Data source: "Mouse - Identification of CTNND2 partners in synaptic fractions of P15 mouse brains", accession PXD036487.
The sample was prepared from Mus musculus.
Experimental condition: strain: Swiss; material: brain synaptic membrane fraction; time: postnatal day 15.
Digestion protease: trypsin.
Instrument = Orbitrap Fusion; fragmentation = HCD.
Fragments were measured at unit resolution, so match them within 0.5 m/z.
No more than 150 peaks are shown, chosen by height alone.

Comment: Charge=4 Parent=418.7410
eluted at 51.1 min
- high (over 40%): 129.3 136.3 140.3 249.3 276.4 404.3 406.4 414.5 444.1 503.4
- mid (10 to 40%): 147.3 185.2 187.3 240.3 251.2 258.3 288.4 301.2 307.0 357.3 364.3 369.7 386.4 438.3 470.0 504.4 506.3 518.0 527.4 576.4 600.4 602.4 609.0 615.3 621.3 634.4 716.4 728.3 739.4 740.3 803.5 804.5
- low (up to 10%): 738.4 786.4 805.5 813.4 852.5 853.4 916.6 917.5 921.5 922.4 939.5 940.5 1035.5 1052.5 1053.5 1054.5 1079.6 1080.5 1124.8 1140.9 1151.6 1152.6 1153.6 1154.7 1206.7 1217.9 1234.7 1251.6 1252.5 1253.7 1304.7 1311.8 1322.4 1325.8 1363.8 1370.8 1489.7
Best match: QTLLHYISNVVKEK (confidence 99%)
PTMs: none; Elemental formula: C76H126N20O22; Monoisotopic mass: 1670.9356 Da; Bonds covered: 11 of 13; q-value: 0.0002; Protein match: Formin-like protein 2 (Fmnl2, A2APV2); Observed mass: 1670.935 Da; Residues whose order the peaks leave open: Q1-L3
Peak identities: 503.4 (y4); 414.5 (prec-H2O 4+); 404.3 (y3); 136.3 (imm. Y); 406.4 (y10 3+); 276.4 (y2); 444.1 (y11 3+); 803.5 (y7); 504.4 (y4 M+1); 470.0 (b8-H2O 2+); 576.4 (b10-H2O 2+ or b5-NH3); 438.3 (b4-H2O or y11-H2O 3+); 609.0 (y10 2+); 386.4 (y3-H2O); 147.3 (y1); 602.4 (y5); 739.4 (b6-NH3); 804.5 (y7 M+1); 716.4 (y6); 740.3 (b6-NH3 M+1); 916.6 (y8); 852.5 (b7-NH3); 738.4 (b6-H2O); 786.4 (y7-NH3); 939.5 (b8-NH3); 1079.6 (y9); 853.4 (b7-NH3 M+1); 917.5 (y8 M+1); 1052.5 (b9-H2O); 1080.5 (y9 M+1); 1152.6 (b10-NH3); 1153.6 (b10-NH3 M+1)